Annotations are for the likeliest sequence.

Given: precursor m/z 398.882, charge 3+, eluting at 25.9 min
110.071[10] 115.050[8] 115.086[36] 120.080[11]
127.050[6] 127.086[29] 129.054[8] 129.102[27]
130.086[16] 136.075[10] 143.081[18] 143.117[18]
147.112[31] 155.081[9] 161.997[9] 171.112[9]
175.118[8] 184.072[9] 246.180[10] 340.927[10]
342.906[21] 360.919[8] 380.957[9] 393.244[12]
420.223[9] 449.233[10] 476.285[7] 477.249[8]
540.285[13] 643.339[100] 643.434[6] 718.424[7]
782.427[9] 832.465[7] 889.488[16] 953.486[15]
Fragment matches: 147.11 [y1 +K] | 246.18 [y2 +V] | 393.24 [y3 +F] | 540.29 [y4 +M(ox)] | 782.43 [y5 +K(gg)] | 953.49 [y7 +GN] | 477.25 [y7 2+] | 143.08 [b2 +AA] | 129.10 [y1-H2O] | 130.09 [y1-NH3] | 476.29 [y4-CH4SO] | 718.42 [y5-CH4SO] | 832.47 [y6-CH4SO] | 889.49 [y7-CH4SO] | 115.09 [a2] | 120.08 [F immonium]
Peptide: AAVGNK(gg)M(ox)FVK
Chance of being right: 0.99
Modifications: a diglycine remnant of ubiquitin on K6 and oxidation on M7
Calculated monoisotopic mass: 1193.6227 Da
Intensity explained: 44%
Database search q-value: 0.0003
Taxon: Mus musculus
Stretches of unproven order: G4-N5

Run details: Origin (species): Mus musculus. Conditions of this sample: material: tibialis anterior muscle (pooled); extract: diGly (K-ε-GG) ubiquitin remnant peptide enrichment. The digest was prepared with trypsin. Tandem mass spectra were obtained on Orbitrap Fusion Lumos by means of HCD fragmentation.